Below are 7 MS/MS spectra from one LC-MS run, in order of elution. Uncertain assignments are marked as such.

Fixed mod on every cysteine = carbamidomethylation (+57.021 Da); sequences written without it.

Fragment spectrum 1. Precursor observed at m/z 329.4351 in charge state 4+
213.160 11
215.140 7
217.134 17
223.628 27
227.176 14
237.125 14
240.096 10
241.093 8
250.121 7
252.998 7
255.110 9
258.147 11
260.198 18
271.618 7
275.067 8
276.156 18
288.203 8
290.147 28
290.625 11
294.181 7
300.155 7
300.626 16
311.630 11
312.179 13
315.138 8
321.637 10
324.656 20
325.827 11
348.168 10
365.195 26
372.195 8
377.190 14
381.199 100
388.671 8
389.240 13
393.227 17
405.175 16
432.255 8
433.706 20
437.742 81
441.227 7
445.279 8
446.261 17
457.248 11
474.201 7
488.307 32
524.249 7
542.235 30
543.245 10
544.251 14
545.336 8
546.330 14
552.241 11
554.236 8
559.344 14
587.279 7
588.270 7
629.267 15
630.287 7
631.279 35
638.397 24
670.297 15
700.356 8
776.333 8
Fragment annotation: none
Assignment: unidentified

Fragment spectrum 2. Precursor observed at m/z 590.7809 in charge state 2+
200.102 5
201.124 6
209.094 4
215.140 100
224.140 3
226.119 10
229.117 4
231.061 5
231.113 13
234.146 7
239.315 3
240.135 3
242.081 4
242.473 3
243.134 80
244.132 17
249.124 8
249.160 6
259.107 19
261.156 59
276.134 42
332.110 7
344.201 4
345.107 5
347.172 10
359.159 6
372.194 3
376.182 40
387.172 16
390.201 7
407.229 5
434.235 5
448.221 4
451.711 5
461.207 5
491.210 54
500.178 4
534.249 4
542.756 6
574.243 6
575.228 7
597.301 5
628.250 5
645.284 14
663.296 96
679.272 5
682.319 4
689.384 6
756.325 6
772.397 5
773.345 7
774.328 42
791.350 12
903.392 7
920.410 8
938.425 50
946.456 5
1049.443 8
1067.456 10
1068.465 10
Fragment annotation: none
Assignment: no confident match

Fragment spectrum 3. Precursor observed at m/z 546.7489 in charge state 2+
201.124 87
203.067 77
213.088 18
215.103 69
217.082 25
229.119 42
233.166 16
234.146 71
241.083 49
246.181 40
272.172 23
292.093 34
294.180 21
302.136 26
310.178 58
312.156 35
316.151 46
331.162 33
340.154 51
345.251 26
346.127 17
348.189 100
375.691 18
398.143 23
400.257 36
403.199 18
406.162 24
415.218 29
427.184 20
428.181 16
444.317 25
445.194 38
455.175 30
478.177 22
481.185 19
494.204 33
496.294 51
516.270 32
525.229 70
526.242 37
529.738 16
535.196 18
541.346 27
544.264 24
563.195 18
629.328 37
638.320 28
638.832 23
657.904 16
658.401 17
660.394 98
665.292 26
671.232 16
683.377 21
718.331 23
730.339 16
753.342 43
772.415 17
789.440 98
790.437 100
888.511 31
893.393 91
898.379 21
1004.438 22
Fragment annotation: none
Assignment: unidentified
A peptide near this m/z would explain some peaks: SDVESEVVVK (2+, m/z 545.79): 203.067 = b2 | 246.181 = y2 | 302.136 = b3 | 345.251 = y3 | 444.317 = y4 | 660.394 = y6 | 789.440 = y7

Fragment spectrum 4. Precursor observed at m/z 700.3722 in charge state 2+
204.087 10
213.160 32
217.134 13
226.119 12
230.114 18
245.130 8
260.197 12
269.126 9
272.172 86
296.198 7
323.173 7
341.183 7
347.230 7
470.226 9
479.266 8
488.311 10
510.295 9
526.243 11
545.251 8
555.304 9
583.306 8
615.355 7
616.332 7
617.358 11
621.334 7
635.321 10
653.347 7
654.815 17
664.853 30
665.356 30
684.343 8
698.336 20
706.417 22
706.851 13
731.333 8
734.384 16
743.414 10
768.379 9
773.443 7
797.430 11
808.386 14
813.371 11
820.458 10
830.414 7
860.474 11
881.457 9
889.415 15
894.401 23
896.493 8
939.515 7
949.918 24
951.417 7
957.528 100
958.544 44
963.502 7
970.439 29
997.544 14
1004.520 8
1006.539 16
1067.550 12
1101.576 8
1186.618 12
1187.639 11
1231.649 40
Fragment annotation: 347.230 = y3 +TVK | 510.295 = y4 +Y | 706.417 = y6 +PV | 820.458 = y7 +N | 1006.539 = y8 +W | 1231.649 = y10 +PQ | 616.332 = y10^2 | 664.853 = y11^2 +P | 665.356 = y11^2 isotope
Assignment: APPQWNPVYTVK
Est. probability: 0.90

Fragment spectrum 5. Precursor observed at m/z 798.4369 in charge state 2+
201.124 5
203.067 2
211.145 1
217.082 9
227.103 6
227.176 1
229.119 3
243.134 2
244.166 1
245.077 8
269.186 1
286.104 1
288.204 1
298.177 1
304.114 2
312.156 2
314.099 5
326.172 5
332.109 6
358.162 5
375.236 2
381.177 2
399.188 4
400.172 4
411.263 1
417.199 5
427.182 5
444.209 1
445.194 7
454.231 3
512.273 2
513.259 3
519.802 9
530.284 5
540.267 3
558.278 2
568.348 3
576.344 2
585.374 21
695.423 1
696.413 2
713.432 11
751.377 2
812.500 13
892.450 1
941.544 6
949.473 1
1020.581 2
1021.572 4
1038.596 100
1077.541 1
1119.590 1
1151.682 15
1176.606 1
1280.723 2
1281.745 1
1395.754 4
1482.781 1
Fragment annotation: 1038.596 = y9 | 519.802 = y9^2 | 1151.682 = y10 +I | 576.344 = y10^2 | 243.134 = b2 +EI | 445.194 = b4 +SD | 558.278 = b5 +I | 1020.581 = y9-H2O | 1021.572 = y9-NH3 | 312.156 = b3-H2O | 427.182 = b4-H2O | 540.267 = b5-H2O | 417.199 = a4 | 530.284 = a5 | 201.124 = int IS | 203.067 = int SD | 227.176 = int LI | 229.119 = int DI
Assignment: EISDIVHSIDLINK
Est. probability: 0.45
Could also be: anything else, 0.55

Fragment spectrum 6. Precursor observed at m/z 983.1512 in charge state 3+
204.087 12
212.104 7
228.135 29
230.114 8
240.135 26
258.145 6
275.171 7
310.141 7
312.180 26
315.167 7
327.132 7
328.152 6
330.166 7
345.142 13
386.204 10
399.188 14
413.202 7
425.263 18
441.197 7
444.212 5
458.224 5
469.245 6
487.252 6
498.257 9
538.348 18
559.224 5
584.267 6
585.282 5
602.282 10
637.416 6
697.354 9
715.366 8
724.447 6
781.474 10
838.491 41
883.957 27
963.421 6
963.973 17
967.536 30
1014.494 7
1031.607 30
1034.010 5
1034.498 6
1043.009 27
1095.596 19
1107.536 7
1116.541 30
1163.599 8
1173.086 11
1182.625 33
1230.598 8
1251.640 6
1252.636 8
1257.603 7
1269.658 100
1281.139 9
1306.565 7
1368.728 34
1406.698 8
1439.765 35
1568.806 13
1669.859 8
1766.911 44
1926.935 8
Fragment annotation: none
Assignment: unknown
A peptide near this m/z would explain some peaks: ASVQTDIFGTCPTEAVSSQEGGSVLLHR (3+, m/z 982.81): 258.145 = b3 | 312.180 = y2 | 386.204 = b4 | 425.263 = y3 | 487.252 = b5 | 538.348 = y4 | 602.282 = b6 | 637.416 = y5 | 715.366 = b7 | 724.447 = y6 | 781.474 = y7 | 838.491 = y8 | 967.536 = y9 | 1095.596 = y10 | 1182.625 = y11 | 1269.658 = y12 | 1368.728 = y13 | 1439.765 = y14 | 1568.806 = y15 | 1669.859 = y16 | 1766.911 = y17 | 1926.935 = y18

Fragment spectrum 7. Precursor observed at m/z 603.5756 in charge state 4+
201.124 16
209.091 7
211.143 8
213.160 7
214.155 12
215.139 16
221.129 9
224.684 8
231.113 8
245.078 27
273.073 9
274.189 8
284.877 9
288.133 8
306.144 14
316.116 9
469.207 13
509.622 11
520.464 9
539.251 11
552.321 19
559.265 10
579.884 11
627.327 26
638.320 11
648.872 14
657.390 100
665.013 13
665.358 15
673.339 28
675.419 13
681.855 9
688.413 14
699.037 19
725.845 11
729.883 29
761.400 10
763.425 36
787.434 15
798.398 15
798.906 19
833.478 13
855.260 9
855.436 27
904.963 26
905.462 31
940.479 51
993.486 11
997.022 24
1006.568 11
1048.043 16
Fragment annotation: 787.434 = y7 | 673.339 = y12^2 | 729.883 = y13^2 +L | 798.398 = y14^2 +H | 855.436 = y15^2 +N | 904.963 = y16^2 +V | 940.479 = y17^2 +A | 627.327 = y17^3 | 997.022 = y18^2 +L | 665.013 = y18^3 | 288.133 = int GFT-H2O | 306.144 = int GFT | 798.906 = y14^2 isotope | 905.462 = y16^2 isotope
Assignment: LGFTLAVNHLADRTDDEIAALR
Est. probability: 0.90

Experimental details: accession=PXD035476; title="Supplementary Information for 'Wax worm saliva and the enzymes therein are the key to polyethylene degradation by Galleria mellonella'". Organism: Galleria mellonella. Recorded for this sample: material: saliva; time: larva; medium: beeswax. Enzyme: trypsin. The instrument used was Q Exactive HF.